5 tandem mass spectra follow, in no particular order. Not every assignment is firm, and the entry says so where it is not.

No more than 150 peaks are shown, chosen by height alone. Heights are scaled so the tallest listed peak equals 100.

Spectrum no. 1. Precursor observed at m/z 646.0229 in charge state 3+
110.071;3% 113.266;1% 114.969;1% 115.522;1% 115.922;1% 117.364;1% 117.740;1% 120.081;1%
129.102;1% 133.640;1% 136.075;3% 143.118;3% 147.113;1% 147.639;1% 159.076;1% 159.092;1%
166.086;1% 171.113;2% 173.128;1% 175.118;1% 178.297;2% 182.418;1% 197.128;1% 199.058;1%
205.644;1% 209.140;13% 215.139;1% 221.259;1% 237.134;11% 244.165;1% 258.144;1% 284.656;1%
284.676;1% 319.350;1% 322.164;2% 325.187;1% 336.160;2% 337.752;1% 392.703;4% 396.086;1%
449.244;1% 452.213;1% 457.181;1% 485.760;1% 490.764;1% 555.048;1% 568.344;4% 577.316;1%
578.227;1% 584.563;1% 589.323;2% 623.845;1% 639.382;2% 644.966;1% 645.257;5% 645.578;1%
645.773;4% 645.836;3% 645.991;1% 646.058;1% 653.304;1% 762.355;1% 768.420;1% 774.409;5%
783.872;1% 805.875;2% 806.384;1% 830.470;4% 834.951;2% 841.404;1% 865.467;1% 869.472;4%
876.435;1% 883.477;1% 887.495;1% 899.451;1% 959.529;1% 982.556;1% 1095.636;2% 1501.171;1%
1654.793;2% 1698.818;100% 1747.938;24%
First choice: VAPE(-18.01)EHPVLLTEAPLNPK (20%) / VAPEE(-18.01)HPVLLTEAPLNPK (20%) / another sequence or form (60%)
The site of the modification is ambiguous.
Interpreted peaks under the best match: immonium H = 110.071; y1-H2O = 129.102; a2 = 143.118; y1 = 147.113; b2 = 171.113; y2 = 244.165; y5++ = 284.676; int. PLN = 325.187; y5 = 568.344; y16+++ = 589.323; y6 = 639.382; y7 = 768.420; y15++ = 834.951; y8 = 869.472; y16++ = 883.477; y9 = 982.556; y10 = 1095.636; y16-H2O = 1747.938

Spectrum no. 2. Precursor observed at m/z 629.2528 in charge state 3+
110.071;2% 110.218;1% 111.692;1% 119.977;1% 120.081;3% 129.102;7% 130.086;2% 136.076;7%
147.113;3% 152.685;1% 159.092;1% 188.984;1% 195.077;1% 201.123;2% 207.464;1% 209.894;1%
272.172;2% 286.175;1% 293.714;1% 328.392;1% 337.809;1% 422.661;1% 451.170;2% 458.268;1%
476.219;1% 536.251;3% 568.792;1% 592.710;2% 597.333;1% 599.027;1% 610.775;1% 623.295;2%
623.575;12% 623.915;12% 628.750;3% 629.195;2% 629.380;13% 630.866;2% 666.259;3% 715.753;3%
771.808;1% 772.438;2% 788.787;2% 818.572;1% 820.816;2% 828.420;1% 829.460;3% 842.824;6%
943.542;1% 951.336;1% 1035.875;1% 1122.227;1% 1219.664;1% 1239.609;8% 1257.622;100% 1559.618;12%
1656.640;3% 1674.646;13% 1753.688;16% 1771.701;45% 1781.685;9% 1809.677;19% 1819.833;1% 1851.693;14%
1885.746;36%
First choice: NPDDITQEEYGEFYK with a calcium ion in place of two protons (+37.947 Da); the site is not settled (40%) / another sequence or form (60%)
Interpreted peaks: immonium F = 120.081; y1-H2O = 129.102; y1-NH3 = 130.086; immonium Y = 136.076; y1 = 147.113; b2-NH3 = 195.077; y6++ = 422.661; precursor-NH3+++ = 623.575; precursor-NH3+++ iso1 = 623.915; y10++ = 666.259; y12-NH3++ = 771.808; y12 = 1559.618; y13-H2O = 1656.640; y13 = 1674.646; y14-H2O = 1753.688; y14 = 1771.701; precursor = 1885.746

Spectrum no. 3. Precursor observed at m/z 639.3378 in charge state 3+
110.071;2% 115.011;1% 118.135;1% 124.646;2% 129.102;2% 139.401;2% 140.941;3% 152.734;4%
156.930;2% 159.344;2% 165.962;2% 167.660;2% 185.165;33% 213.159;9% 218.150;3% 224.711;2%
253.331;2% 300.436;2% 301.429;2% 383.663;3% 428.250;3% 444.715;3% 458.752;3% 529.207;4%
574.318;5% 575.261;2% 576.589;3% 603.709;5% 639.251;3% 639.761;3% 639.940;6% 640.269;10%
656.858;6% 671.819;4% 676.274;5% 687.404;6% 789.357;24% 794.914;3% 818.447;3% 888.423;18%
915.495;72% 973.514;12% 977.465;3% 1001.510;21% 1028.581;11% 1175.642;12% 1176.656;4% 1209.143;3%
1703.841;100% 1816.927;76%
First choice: VLDFEHFLPMLQT(+27.99)VAK (85%) / another sequence or form (15%)
Interpreted peaks: immonium H = 110.071; y1-H2O = 129.102; a2 = 185.165; b2 = 213.159; y2 = 218.150; y4-H2O = 428.250; b7++ = 444.715; int. DFEH = 529.207; y5 = 574.318; y11++ = 656.858; y6 = 687.404; y13++ = 794.914; y7 = 818.447; b7 = 888.423; y8 = 915.495; a8 = 973.514; b8 = 1001.510; y9 = 1028.581; y10 = 1175.642; y14 = 1703.841; y15 = 1816.927

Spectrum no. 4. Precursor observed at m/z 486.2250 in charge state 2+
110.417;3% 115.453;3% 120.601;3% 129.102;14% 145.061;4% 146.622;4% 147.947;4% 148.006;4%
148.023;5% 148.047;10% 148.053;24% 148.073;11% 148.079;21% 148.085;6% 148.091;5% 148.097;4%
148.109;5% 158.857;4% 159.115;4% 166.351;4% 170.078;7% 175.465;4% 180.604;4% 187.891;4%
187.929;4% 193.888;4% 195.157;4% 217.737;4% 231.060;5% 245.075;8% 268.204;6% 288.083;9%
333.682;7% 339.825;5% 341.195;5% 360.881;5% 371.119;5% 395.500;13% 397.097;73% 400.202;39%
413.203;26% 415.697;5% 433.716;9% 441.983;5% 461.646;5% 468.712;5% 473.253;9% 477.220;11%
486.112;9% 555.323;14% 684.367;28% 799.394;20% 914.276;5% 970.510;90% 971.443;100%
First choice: GDDETLH(+57.02)K (60%) / another sequence or form (40%)
Interpreted peaks: y1-H2O = 129.102; a2 = 145.061; b3 = 288.083; y5-H2O++ = 333.682; y2 = 341.195; y6++ = 400.202; precursor-H2O++ = 477.220; y4 = 555.323; y5 = 684.367; y6 = 799.394; precursor = 971.443

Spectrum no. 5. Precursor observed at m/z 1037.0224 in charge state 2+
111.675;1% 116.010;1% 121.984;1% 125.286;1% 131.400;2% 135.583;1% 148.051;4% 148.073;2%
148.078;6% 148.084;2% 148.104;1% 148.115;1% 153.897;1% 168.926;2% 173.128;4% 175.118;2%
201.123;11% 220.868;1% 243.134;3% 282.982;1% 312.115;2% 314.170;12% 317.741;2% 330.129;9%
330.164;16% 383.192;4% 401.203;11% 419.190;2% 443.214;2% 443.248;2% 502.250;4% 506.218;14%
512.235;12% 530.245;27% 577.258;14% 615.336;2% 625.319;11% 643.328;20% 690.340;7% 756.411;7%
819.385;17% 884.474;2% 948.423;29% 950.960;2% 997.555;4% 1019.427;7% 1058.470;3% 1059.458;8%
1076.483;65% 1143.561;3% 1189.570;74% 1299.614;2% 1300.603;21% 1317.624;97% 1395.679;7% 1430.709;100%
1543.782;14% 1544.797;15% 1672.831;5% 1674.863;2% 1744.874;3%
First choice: SLEAEILQLQEELASS(+27.99)ER (80%) / SLEAEILQLQEELAS(+27.99)SER (5%)
The site of the modification is ambiguous.
Interpreted peaks under the best match: a2 = 173.128; y1 = 175.118; b2 = 201.123; int. LE = 243.134; int. LEA = 314.170; int. EAE = 330.129; b3 = 330.164; b4-H2O = 383.192; b4 = 401.203; y3 = 419.190; int. LEAE = 443.214; a5 = 502.250; y4 = 506.218; b5-H2O = 512.235; b5 = 530.245; y5 = 577.258; a6 = 615.336; b6-H2O = 625.319; b6 = 643.328; y6 = 690.340; b7 = 756.411; y7 = 819.385; b8 = 884.474; y8 = 948.423; b9 = 997.555; y9-H2O = 1058.470; y9-NH3 = 1059.458; y9 = 1076.483; y10 = 1189.570; y11-H2O = 1299.614; y11-NH3 = 1300.603; y11 = 1317.624; y12 = 1430.709; y13 = 1543.782; y13 iso1 = 1544.797; y14 = 1672.831

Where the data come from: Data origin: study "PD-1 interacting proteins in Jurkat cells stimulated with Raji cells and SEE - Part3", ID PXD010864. The sample was prepared from Homo sapiens. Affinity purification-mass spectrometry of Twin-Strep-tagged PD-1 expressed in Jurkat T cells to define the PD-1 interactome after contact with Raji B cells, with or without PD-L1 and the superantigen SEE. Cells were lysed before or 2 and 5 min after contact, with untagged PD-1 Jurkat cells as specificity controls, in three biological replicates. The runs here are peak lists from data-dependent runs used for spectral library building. The protein sample was treated with trypsin for digestion. The measurements were made on Orbitrap Fusion Lumos. Fragment m/z values are singly charged equivalents where a charge could be assigned, and as recorded otherwise.